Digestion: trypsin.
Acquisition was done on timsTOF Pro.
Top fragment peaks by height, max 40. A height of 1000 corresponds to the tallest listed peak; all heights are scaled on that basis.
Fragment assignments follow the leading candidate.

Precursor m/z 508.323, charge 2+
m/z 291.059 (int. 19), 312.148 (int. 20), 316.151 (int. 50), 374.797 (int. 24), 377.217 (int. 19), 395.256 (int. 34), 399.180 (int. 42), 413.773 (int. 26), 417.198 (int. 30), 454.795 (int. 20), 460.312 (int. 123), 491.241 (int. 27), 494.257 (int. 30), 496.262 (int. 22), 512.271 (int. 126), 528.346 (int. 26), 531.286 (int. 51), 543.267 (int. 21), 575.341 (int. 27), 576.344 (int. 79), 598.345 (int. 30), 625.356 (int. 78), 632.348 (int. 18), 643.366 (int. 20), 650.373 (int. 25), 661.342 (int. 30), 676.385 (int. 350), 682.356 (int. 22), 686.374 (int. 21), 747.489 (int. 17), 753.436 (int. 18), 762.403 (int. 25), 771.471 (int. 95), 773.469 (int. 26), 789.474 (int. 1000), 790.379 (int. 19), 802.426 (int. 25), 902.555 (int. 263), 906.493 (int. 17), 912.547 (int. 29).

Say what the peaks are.
316.151 internal DLS, 417.198 internal TDLS, 460.312 y_4, 575.341 y_5, 676.385 y_6, 771.471 y_7-H2O, 789.474 y_7, 902.555 y_8

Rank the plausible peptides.
* IILTDLSIK 0.98

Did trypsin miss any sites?
None were missed.